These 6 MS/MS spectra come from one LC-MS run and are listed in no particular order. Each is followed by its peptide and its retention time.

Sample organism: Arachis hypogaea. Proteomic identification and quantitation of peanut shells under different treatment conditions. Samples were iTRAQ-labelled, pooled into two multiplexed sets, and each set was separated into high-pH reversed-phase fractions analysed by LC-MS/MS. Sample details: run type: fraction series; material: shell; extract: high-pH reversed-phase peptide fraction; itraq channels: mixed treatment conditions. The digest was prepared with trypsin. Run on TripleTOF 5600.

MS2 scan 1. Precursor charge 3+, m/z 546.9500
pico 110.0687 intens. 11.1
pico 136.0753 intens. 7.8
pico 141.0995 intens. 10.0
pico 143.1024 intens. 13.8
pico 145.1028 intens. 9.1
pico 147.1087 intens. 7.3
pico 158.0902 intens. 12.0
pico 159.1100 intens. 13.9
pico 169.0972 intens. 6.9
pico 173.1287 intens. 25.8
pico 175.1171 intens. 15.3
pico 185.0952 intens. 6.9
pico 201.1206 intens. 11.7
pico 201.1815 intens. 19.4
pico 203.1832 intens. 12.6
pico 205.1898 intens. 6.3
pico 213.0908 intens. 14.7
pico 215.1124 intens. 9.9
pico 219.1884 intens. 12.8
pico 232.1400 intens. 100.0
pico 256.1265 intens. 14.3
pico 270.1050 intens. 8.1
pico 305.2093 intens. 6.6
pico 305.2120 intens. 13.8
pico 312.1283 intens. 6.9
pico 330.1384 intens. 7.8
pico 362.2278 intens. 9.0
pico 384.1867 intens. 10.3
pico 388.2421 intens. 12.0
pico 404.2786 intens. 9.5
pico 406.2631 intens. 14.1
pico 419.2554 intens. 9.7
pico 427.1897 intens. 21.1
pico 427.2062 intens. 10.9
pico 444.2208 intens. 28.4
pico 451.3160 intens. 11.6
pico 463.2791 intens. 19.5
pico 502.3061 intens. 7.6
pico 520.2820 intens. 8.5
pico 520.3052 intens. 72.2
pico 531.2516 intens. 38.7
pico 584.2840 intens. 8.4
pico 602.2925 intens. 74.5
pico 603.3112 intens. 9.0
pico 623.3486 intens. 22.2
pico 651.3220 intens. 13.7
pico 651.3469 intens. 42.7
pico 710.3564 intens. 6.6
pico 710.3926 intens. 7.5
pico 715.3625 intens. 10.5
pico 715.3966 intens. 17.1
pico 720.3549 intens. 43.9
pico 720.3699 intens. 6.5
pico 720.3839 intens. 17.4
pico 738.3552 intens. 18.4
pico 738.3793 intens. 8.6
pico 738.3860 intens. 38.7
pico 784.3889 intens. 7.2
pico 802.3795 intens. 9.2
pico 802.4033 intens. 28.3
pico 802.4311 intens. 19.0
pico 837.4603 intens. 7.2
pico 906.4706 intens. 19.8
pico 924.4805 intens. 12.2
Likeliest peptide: [iTRAQ8plex]-TGGMSVSLASPDGR (prob. 0.99)
Fragment ions: 158.0902 (y(1)-NH3), 175.1171 (y(1)), 215.1124 (y(2)-NH3), 232.1400 (y(2)), 305.2120 (cleaved tag), 330.1384 (y(3)-NH3), 406.2631 (b(1)), 427.1897 (y(4)-NH3), 444.2208 (y(4)), 463.2791 (b(2)), 520.3052 (b(3)), 531.2516 (y(5)), 584.2840 (y(6)-H2O), 602.2925 (y(6)), 623.3486 (a(4)), 651.3469 (b(4)), 715.3625 (y(7)), 720.3699 (b(5)-H2O), 738.3793 (b(5)), 784.3889 (y(8)-H2O), 802.4033 (y(8)), 837.4603 (b(6)), 906.4706 (b(7)-H2O), 924.4805 (b(7))
tR = 14.5 min

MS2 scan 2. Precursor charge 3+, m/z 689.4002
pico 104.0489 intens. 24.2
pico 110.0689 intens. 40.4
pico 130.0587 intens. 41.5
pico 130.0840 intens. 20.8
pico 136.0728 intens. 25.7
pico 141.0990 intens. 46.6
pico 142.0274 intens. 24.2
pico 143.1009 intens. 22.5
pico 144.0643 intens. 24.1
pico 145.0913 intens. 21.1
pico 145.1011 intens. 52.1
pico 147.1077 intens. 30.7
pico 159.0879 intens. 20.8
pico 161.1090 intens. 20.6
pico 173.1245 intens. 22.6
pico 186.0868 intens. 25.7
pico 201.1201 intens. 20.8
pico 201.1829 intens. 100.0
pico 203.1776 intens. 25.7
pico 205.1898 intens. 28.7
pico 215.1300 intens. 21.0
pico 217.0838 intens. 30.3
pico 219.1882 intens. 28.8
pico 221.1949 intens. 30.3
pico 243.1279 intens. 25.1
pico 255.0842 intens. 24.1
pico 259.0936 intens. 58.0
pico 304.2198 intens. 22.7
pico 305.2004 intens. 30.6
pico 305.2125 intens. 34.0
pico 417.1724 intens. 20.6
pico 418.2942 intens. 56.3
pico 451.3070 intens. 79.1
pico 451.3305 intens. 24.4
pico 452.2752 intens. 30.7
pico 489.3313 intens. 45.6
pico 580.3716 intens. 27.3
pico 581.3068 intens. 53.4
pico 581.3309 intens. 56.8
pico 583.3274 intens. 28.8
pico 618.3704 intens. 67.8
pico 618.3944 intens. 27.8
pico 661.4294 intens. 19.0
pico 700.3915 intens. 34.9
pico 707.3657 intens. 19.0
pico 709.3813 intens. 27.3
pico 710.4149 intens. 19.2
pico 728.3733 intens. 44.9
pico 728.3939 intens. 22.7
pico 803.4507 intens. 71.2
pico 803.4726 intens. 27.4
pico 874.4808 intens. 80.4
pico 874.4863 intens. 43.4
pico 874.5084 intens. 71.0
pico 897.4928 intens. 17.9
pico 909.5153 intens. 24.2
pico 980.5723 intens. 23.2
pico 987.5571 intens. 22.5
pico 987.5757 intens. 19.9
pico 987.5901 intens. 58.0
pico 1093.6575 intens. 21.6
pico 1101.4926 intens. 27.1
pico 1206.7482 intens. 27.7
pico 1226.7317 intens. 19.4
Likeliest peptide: [iTRAQ8plex]-LAEANALVASIEEK[iTRAQ8plex] (prob. 0.99)
Fragment ions: 305.2125 (cleaved tag), 418.2942 (b(1)), 451.3070 (y(1)), 489.3313 (b(2)), 618.3704 (b(3)), 803.4507 (b(5)), 874.4863 (b(6)), 909.5153 (y(5)), 987.5757 (b(7))
tR = 48.3 min

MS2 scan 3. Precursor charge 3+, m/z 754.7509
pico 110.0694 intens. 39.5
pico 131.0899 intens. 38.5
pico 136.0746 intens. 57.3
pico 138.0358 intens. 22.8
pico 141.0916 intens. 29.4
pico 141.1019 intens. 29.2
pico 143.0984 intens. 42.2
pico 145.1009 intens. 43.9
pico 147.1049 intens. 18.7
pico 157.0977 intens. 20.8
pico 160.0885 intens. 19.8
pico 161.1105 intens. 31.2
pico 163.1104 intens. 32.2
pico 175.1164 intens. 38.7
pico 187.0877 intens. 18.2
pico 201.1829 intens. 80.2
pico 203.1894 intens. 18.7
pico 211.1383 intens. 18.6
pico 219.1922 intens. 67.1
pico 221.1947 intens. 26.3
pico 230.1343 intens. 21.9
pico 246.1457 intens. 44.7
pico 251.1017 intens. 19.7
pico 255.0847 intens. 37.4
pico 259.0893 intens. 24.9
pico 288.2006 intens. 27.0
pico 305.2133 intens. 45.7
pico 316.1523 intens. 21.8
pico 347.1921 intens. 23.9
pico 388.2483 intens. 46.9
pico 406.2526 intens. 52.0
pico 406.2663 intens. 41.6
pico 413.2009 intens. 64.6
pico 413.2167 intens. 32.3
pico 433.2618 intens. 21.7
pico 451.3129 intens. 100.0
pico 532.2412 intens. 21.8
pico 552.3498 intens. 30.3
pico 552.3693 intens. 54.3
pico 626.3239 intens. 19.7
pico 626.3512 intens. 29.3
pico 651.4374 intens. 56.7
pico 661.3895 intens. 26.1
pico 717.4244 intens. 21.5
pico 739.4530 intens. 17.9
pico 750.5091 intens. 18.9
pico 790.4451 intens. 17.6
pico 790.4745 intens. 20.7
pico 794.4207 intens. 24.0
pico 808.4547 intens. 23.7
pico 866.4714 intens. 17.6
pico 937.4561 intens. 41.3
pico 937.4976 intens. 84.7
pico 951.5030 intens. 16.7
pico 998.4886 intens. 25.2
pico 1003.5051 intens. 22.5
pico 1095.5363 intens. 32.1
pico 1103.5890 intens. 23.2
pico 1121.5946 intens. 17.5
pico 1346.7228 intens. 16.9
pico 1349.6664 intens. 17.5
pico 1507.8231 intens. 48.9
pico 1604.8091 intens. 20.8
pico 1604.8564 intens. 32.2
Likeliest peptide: [iTRAQ8plex]-TPASFEPSIDYVVTK[iTRAQ8plex] (prob. 0.99)
Fragment ions: 136.0746 (Imm-Y), 305.2133 (cleaved tag), 316.1523 (int. SID), 406.2663 (b(1)), 451.3129 (y(1)), 532.2412 (int. PASFE), 552.3693 (y(2)), 651.4374 (y(3)), 661.3895 (b(4)), 750.5091 (y(4)), 790.4451 (b(5)-H2O), 808.4547 (b(5)), 937.4976 (b(6)), 1103.5890 (b(8)-H2O), 1121.5946 (b(8)), 1349.6664 (b(10))
tR = 30.5 min

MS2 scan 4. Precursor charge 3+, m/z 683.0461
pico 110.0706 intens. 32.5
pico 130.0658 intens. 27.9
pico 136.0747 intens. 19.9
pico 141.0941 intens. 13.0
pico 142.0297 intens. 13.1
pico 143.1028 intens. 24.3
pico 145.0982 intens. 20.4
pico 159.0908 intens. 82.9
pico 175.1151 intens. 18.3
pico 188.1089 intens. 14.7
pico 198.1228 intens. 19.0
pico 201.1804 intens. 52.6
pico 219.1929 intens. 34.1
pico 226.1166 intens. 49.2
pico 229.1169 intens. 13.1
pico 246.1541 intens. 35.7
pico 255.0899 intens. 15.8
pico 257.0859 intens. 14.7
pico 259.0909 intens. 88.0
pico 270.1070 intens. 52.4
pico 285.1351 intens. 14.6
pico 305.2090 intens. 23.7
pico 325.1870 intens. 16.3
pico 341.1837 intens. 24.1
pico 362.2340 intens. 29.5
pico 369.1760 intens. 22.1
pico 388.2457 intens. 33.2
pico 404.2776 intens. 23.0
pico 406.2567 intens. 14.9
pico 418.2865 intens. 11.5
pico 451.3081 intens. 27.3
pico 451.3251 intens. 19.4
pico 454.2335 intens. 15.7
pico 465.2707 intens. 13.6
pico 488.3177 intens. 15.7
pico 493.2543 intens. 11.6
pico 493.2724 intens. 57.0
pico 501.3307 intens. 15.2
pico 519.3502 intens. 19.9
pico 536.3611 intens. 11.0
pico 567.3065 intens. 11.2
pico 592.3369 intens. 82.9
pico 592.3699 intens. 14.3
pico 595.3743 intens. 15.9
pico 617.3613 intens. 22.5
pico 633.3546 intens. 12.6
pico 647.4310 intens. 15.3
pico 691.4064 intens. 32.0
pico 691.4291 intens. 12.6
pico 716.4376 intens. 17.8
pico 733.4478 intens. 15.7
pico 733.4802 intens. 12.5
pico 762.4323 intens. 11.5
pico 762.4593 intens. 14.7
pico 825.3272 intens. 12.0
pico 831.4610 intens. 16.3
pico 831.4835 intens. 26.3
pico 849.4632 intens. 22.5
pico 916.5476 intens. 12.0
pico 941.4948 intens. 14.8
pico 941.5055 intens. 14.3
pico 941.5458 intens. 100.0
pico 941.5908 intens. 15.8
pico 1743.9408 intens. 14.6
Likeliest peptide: [iTRAQ8plex]-GMVVASWAPQVEILSR (prob. 0.99)
Fragment ions: 159.0908 (Imm-W), 325.1870 (int. PQV), 362.2340 (b(1)), 465.2707 (a(2)), 488.3177 (y(4)), 493.2724 (b(2)), 592.3369 (b(3)), 617.3613 (y(5)), 691.4064 (b(4)), 716.4376 (y(6)), 762.4593 (b(5)), 831.4610 (b(6)-H2O), 941.5458 (y(8))
tR = 45.0 min

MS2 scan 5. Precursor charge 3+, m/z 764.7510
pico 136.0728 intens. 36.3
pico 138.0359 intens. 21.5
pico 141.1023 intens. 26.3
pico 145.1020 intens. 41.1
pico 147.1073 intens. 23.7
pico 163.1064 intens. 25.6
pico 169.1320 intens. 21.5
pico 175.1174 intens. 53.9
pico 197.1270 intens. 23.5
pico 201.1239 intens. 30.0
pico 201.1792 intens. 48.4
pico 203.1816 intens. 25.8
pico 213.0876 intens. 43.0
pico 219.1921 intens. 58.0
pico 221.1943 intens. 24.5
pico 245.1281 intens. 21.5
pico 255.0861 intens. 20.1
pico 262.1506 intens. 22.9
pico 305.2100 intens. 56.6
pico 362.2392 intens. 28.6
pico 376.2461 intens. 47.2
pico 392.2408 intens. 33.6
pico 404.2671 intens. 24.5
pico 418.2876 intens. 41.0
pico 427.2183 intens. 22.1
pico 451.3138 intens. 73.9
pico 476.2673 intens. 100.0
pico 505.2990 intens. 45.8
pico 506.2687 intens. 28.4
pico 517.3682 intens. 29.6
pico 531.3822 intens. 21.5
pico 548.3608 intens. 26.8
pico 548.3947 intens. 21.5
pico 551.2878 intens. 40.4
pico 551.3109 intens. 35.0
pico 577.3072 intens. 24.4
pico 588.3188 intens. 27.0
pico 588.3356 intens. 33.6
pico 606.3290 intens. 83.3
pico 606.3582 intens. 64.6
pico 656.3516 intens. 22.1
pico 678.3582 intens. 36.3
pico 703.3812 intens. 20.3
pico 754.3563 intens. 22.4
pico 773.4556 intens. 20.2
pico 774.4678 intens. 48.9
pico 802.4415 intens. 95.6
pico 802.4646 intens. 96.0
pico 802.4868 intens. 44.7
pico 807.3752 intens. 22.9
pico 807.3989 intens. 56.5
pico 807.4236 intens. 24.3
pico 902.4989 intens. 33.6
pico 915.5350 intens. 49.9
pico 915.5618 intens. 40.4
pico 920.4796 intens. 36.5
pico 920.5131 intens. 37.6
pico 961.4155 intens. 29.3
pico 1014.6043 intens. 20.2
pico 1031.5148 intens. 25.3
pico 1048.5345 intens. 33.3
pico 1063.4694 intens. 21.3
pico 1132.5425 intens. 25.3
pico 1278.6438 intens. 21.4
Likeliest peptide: [iTRAQ8plex]-AETPVIVETQIETAMLSR (prob. 0.99)
Fragment ions: 175.1174 (y(1)), 245.1281 (y(2)-NH3), 262.1506 (y(2)), 305.2100 (cleaved tag), 376.2461 (b(1)), 427.2183 (int. ETPV), 505.2990 (b(2)), 506.2687 (y(4)), 577.3072 (y(5)), 588.3356 (b(3)-H2O), 606.3290 (b(3)), 678.3582 (y(6)), 703.3812 (b(4)), 802.4646 (b(5)), 807.3989 (y(7)), 915.5350 (b(6)), 920.4796 (y(8)), 1014.6043 (b(7)), 1031.5148 (y(9)-NH3), 1048.5345 (y(9)), 1132.5425 (y(10)-NH3), 1278.6438 (y(11))
tR = 51.3 min

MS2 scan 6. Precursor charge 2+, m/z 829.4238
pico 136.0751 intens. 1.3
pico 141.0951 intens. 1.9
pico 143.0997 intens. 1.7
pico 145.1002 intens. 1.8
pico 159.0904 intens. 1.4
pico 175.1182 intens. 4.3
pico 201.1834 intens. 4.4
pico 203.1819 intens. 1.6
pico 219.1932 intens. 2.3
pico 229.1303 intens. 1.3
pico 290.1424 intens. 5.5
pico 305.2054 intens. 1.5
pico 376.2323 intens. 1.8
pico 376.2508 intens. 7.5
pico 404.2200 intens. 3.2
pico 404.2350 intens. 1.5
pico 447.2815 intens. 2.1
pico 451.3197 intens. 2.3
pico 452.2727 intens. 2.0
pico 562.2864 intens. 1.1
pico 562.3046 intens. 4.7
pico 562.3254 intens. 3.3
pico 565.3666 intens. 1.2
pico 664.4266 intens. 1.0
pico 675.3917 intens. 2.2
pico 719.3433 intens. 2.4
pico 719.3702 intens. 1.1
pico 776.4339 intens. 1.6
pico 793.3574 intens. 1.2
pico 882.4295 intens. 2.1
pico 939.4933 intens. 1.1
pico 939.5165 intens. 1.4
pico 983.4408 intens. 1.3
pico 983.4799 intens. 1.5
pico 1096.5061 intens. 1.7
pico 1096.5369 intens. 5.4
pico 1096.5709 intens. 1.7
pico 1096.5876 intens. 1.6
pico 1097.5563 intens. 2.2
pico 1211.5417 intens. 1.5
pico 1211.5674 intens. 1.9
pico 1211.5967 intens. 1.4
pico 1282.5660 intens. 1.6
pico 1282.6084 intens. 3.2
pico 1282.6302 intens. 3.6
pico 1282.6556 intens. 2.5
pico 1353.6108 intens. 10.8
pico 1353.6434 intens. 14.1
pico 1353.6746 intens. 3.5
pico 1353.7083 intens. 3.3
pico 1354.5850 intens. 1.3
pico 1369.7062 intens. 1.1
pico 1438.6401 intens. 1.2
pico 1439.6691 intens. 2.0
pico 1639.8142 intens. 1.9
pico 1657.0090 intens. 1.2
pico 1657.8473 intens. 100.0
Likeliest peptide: [iTRAQ8plex]-AADLTYWESAAR (prob. 0.99)
Fragment ions: 136.0751 (Imm-Y), 159.0904 (Imm-W), 175.1182 (y(1)), 229.1303 (y(2)-NH3), 376.2508 (b(1)), 404.2200 (y(4)), 447.2815 (b(2)), 562.3046 (b(3)), 675.3917 (b(4)), 719.3433 (y(6)), 776.4339 (b(5)), 939.5165 (b(6)), 983.4408 (y(8)), 1096.5369 (y(9)), 1211.5674 (y(10)), 1282.6084 (y(11)), 1657.8473 (prec)
tR = 30.7 min